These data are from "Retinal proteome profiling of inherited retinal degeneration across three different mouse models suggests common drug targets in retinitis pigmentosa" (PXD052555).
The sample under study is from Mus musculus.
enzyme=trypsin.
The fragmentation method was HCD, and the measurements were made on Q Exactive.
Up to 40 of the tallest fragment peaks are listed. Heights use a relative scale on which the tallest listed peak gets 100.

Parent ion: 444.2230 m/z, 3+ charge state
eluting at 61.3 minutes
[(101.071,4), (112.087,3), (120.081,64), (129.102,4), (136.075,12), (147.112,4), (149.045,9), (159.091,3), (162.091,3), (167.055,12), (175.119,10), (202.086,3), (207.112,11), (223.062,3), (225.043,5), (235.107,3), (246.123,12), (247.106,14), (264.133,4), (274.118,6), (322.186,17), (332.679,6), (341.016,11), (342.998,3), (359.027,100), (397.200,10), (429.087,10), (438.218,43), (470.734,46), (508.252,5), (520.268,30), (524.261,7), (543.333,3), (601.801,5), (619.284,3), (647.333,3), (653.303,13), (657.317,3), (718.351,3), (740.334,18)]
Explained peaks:
| m/z | ion |
|---|---|
| 101.071 | a1 |
| 112.087 | R-17 immonium |
| 120.081 | F immonium |
| 136.075 | Y immonium |
| 175.119 | y1 |
| 264.133 | a2 |
| 274.118 | b2-18 |
| 322.186 | y2 |
| 332.679 | y5^2+ |
| 397.200 | y6^2+ |
| 438.218 | precursor-18^3+ |
| 470.734 | y7^2+ |
| 508.252 | y4 |
| 520.268 | y8^2+ |
| 601.801 | y9^2+ |
Best hit: QYVFERGEFR (confident, 99%)
Mods: none; Calculated monoisotopic mass: 1329.6466 Da; Precursor error: +0.4 ppm; Cleavages seen: 8 of 9; Residues whose order the peaks leave open: G7-E8